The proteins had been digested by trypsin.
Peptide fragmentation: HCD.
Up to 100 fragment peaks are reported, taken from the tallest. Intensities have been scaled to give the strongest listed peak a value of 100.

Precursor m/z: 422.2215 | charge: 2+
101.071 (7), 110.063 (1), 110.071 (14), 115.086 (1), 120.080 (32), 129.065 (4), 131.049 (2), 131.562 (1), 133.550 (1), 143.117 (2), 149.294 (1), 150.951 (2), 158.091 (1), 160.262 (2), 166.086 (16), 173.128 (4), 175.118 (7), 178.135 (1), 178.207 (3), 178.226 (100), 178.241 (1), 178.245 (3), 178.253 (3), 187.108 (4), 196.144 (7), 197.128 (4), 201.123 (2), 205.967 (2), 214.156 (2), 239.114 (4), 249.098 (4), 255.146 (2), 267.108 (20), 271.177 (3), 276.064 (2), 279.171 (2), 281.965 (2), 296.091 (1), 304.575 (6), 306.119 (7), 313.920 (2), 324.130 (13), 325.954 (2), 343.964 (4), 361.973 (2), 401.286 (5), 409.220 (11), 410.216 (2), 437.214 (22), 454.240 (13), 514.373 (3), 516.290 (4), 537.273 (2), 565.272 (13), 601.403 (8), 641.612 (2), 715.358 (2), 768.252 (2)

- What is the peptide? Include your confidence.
  HEGLQIF, 95%

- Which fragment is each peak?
  101.071 is imm(Q) | 110.071 is imm(H) | 120.080 is imm(F) | 166.086 is y1 | 239.114 is a2 | 249.098 is b2-H2O | 267.108 is b2 | 279.171 is y2 | 306.119 is b3-H2O | 324.130 is b3 | 409.220 is a4 | 437.214 is b4 | 565.272 is b5